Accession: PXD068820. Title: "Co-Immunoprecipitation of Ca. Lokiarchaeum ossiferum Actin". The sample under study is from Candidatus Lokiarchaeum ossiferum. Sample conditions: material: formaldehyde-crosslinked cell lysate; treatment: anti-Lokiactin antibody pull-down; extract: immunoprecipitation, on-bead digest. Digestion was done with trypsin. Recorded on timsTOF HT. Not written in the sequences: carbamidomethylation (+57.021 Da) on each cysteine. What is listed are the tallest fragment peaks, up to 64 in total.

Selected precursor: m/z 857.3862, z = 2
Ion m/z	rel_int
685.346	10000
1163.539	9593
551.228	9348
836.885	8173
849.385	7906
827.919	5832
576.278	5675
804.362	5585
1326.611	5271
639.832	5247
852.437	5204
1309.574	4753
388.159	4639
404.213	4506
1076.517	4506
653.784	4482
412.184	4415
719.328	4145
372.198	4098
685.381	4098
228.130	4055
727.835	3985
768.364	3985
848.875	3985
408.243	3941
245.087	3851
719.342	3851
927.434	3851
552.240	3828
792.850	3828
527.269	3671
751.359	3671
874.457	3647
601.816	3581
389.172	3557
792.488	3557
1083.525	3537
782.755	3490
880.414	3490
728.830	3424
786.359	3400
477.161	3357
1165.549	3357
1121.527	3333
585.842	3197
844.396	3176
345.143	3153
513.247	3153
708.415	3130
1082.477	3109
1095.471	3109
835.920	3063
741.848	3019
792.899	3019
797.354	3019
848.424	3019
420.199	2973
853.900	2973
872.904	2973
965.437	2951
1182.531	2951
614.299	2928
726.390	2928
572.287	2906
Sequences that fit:
  MQQYSDSLDELEQK (probable)
PTMs: none | Molecular formula: C71H112N18O29S | Monoisotopic mass: 1712.7563 Da | Mass error: +0.9 ppm | Share of listed intensity explained: 25% | Bonds covered: 6 of 13 | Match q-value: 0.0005 | Source protein: Chromosome partition protein Smc (NEF87_002997, A0ABY6HT64) | Location: 62-75 | Measured neutral mass: 1712.758 Da
Fragment matches: 1163.539: y10; 551.228: b4; 849.385: parent-NH3++ 13C; 1326.611: y11; 1309.574: y11-NH3; 388.159: b3; 404.213: y3; 1076.517: y9; 719.328: y12-NH3++; 727.835: y12++; 848.875: parent-NH3++; 874.457: y7